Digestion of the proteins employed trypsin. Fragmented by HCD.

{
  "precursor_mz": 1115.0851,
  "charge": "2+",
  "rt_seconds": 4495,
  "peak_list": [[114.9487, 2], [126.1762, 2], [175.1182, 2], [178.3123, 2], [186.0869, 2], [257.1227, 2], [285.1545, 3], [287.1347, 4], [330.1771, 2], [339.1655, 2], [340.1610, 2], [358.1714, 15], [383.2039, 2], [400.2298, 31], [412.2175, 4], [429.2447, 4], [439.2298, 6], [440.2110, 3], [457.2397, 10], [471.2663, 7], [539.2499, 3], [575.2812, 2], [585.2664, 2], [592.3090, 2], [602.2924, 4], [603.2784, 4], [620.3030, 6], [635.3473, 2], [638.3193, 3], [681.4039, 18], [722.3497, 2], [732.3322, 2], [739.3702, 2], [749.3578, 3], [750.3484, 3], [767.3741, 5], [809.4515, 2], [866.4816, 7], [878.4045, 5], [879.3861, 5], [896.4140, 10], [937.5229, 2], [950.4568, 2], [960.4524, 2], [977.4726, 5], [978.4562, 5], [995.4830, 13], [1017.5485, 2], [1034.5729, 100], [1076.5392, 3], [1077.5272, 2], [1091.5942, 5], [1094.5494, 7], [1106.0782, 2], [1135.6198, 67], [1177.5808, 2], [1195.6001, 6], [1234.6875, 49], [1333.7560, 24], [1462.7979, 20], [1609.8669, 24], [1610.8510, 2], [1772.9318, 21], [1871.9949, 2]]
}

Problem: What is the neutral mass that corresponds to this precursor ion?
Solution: Applying (m/z − 1.00728) × 2 yields 2228.156 Da.

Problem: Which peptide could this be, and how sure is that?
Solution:
* TANAVYFEVVTPAGQPLAPGAR, probability 0.99

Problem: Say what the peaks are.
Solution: y1 (175.1182); int. AN (186.0869); int. ANA (257.1227); int. NAV (285.1545); b3 (287.1347); a4 (330.1771); b4-H2O (340.1610); b4 (358.1714); y4-NH3 (383.2039); y4 (400.2298); a5 (429.2447); b5-H2O (439.2298); b5-NH3 (440.2110); b5 (457.2397); y5 (471.2663); int. VYFE (539.2499); a6 (592.3090); b6-H2O (602.2924); b6-NH3 (603.2784); b6 (620.3030); y7 (681.4039); b7-H2O (749.3578); b7-NH3 (750.3484); b7 (767.3741); y9 (866.4816); b8-H2O (878.4045); b8-NH3 (879.3861); b8 (896.4140); y10 (937.5229); b9-H2O (977.4726); b9-NH3 (978.4562); b9 (995.4830); y11-NH3 (1017.5485); y11 (1034.5729); b10-H2O (1076.5392); b10-NH3 (1077.5272); b10 (1094.5494); p-H2O++ (1106.0782); y12 (1135.6198); b11-H2O (1177.5808); b11 (1195.6001); y13 (1234.6875); y14 (1333.7560); y15 (1462.7979); y16 (1609.8669); y17 (1772.9318); y18 (1871.9949)

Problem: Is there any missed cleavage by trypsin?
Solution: None present.